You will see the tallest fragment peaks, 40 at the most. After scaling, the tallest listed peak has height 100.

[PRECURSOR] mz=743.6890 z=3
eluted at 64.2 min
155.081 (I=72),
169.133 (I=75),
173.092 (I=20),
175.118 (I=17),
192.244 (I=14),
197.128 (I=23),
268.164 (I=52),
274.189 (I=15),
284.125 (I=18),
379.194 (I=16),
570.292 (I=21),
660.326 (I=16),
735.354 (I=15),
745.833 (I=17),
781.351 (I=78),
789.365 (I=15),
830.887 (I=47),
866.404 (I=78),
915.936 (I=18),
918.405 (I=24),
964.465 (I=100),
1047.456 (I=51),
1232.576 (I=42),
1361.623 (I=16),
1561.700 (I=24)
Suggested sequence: ATEPVAVAEEGKEEEEQEVR - 99%
Formula: C92H149N25O39 | Calculated monoisotopic mass: 2228.0445 Da | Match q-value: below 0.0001 | Protein match: DUF7798 domain-containing protein (CHLRE_06g302850v5, A0A2K3DR72)
Matched peaks: y1 at 175.118, y2 at 274.189, y5 at 660.326, y6 at 789.365, y7 at 918.405, y8 at 1047.456, y10 at 1232.576, y11 at 1361.623, y12++ at 745.833, y13 at 1561.700, y13++ at 781.351, y14++ at 830.887, y15++ at 866.404, y16++ at 915.936, y17++ at 964.465, b2 at 173.092, b2-H2O at 155.081, b3-H2O at 284.125, internal PV-CO at 169.133, internal PV at 197.128, internal PVA at 268.164

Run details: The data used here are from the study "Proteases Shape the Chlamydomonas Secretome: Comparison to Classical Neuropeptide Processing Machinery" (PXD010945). The sample was sourced from Chlamydomonas reinhardtii. Experimental condition: material: soluble secretome of mating gametes; extract: SDS-PAGE gel slice, tryptic digest. Peptides were generated by digestion with trypsin. Run on Orbitrap Fusion.